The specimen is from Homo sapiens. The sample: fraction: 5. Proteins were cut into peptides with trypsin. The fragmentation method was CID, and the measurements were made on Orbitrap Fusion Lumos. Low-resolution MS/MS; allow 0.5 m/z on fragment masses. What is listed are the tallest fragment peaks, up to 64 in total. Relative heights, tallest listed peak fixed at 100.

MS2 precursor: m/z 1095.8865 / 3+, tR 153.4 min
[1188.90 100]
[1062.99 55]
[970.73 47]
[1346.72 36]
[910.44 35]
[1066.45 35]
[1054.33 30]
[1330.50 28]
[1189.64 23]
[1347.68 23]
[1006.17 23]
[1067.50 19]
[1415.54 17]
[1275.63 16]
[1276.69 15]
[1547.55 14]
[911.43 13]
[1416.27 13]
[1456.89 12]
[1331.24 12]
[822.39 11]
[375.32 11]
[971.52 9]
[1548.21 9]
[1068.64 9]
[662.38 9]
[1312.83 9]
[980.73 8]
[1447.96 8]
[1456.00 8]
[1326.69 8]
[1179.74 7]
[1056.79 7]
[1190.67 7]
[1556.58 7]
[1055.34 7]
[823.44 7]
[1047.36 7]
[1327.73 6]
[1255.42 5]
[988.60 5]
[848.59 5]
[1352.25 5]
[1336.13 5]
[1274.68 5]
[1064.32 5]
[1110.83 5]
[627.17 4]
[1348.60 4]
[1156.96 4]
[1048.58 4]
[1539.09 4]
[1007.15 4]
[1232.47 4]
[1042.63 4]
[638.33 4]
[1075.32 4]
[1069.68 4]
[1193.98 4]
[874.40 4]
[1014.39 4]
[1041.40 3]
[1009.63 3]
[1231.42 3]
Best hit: (tmt)-LGYVC(cam)PQEVAPM(ox)LQQFIRPWC(triox)TSLR
Reliability: very likely
Modified residues: a TMT 6/10/11-plex tag on the N-terminus, carbamidomethylation on C5, oxidation on M12 and trioxidation on C21
Calculated mass: 3284.6347 Da
Share of listed intensity explained: 63%
Backbone bonds with an ion: 11 of 24
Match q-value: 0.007
Order not shown by the fragments: L1-V4, P6-V9, P11-M12, L13-Q15, P19-W20, C21-T22, S23-R25
Assignments:
| m/z | ion |
|---|---|
| 375.32 | y3 |
| 627.17 | y5 |
| 910.44 | y7 |
| 1066.45 | y8 |
| 1326.69 | y10 |
| 848.59 | y13²⁺ |
| 970.73 | y15²⁺ |
| 1006.17 | y16²⁺ |
| 1312.83 | y21²⁺ |
| 662.38 | b4 |
| 822.39 | b5 |
| 1275.63 | b9 |
| 1346.72 | b10 |
| 980.73 | b15²⁺ |
| 1054.33 | b16²⁺ |
| 1188.90 | b18²⁺ |
| 1330.50 | b20²⁺ |
| 1456.00 | b22²⁺ |
| 1547.55 | b24-H2O²⁺ |
| 823.44 | b5 13C |
| 911.43 | y7 13C |
| 1067.50 | y8 13C |
| 1276.69 | b9 13C |
| 1327.73 | y10 13C |
| 1347.68 | b10 13C |